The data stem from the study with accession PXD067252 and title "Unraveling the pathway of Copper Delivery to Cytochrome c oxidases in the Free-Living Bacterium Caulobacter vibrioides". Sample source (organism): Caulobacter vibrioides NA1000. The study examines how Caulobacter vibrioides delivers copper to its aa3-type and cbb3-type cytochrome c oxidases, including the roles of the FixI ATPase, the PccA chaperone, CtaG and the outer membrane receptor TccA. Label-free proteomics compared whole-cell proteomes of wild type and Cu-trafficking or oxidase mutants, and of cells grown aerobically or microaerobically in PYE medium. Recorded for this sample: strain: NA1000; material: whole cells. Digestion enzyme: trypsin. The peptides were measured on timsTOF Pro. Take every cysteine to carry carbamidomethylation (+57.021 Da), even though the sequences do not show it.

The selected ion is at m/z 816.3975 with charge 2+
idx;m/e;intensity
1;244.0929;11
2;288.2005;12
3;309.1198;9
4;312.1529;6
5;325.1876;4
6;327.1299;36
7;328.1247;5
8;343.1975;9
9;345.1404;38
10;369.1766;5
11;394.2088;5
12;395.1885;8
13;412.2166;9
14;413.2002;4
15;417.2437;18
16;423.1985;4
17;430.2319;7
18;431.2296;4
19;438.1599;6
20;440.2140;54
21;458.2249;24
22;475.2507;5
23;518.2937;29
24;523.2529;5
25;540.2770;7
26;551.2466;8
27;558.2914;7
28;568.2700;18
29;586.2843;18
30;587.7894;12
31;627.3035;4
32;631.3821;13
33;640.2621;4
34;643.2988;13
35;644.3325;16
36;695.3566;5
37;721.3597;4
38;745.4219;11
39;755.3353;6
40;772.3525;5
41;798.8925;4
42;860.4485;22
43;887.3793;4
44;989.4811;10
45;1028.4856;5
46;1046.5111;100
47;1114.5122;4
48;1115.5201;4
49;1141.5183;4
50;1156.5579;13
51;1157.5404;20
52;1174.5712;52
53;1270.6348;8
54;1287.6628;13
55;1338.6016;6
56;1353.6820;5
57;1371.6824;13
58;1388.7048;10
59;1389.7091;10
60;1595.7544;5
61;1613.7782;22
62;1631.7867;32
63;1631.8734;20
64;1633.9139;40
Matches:
* DGATLQGEDNLTELR (confident)
Modifications: none | Chemical formula: C66H110N20O28 | Monoisotopic mass: 1630.7798 Da | Error: +0.4 ppm | Matched intensity: 75% | Cleavages seen: 11 of 14 | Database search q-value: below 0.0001 | Species: Caulobacter vibrioides | Observed mass: 1630.780 Da | Order not fixed by the main ion series: D1-A3, L14-R15
Ions assigned:
- b3, 244.09
- y2, 288.20
- int TLQ-H2O, 325.19
- b4-H2O, 327.13
- int TLQ, 343.20
- b4, 345.14
- y3, 417.24
- a5, 430.23
- b5-H2O, 440.21
- b5, 458.22
- y4, 518.29
- a6, 558.29
- b6-H2O, 568.27
- b6, 586.28
- y10++, 587.79
- y5, 631.38
- b7, 643.30
- y11++, 644.33
- y6, 745.42
- b8, 772.35
- y7, 860.45
- b9, 887.38
- y8, 989.48
- y9, 1046.51
- b11, 1114.51
- b11 isotope, 1115.52
- y10-H2O, 1156.56
- y10-NH3, 1157.54
- y10, 1174.57
- y11-NH3, 1270.63
- y11, 1287.66
- y12-NH3, 1371.68
- y12, 1388.70
- y12 isotope, 1389.71
- precursor, 1631.79